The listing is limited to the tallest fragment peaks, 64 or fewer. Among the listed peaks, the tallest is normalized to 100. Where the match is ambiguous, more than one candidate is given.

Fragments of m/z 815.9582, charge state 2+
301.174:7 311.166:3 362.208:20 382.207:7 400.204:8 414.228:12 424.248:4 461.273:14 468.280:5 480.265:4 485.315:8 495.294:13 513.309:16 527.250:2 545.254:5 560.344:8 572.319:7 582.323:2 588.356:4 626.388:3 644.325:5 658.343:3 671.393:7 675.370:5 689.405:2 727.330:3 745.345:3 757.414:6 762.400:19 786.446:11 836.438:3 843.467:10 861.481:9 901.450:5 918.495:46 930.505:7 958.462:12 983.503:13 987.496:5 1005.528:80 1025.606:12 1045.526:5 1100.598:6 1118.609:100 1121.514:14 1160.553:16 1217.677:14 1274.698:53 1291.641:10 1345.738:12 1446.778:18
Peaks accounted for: 362.208 [y3], 461.273 [y4], 495.294 [b6-H2O], 513.309 [b6], 560.344 [y5], 626.388 [b7], 658.343 [y6-NH3], 675.370 [y6], 762.400 [y7], 843.467 [y8-H2O], 861.481 [y8], 918.495 [y9], 1005.528 [y10], 1100.598 [y11-H2O], 1118.609 [y11], 1217.677 [y12], 1274.698 [y13], 1345.738 [y14], 1446.778 [y15]
Call: AITAGVLSGVSDVVSQK, secure, 99%
Mods: none; Elemental formula: C70H123N19O25; Monoisotopic mass: 1629.8938 Da; Precursor error: +5.0 ppm; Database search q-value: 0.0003; Protein match: Peroxisomal membrane protein PMP22 (PMP22, Q9ZS51); Protein positions: 27-43; Measured neutral mass: 1629.902 Da; Order not shown by the fragments: A1-I2, S15-K17

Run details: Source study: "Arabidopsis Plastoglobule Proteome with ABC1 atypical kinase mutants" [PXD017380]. Organism: Arabidopsis thaliana. Sample conditions: strain: Col-0; time: 2.5 weeks growth; medium: soil, 16 hour photoperiod. Enzyme: trypsin. For these measurements the instrument was Q Exactive.